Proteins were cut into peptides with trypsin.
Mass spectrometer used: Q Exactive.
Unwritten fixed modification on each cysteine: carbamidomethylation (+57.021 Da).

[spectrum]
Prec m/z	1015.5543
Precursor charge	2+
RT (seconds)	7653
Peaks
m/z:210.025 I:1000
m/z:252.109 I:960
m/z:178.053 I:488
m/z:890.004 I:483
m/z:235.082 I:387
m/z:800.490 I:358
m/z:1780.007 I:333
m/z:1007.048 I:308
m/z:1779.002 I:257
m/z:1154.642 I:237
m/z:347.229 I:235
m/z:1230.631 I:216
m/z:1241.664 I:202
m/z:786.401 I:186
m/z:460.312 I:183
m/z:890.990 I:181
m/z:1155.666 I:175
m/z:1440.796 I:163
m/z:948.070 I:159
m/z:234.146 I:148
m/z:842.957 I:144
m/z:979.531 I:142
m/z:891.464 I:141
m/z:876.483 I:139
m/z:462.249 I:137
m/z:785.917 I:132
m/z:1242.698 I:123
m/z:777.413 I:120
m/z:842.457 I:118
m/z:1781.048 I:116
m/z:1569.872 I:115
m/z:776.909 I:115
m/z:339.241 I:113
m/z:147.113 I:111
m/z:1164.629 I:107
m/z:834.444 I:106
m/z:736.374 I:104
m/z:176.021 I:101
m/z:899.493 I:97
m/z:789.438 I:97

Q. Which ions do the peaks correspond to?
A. 147.113: y1, 234.146: y2, 347.229: y3, 460.312: y4, 800.490: y8, 1154.642: y11, 1241.664: y12, 1440.796: y14, 1779.002: y17, 890.004: y17 2+, 252.109: b2, 462.249: b4, 789.438: b7, 876.483: b8, 1230.631: b11, 736.374: b14 2+, 785.917: b15 2+, 842.457: b16 2+, 235.082: b2-NH3, 776.909: b15-H2O 2+, 1007.048: precursor-NH3 2+, 339.241: int. PIK, 777.413: b15-H2O 2+ isotope, 842.957: b16 2+ isotope, 1780.007: y17 isotope

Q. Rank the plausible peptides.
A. NHPIKAQSPEQPGSVILSK
Chance of being right: 99%
Could also be: none

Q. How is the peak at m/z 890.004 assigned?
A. What appears at m/z 890.004 is y17 2+, namely the last 17 residues (PIKAQSPEQPGSVILSK), charge 2+.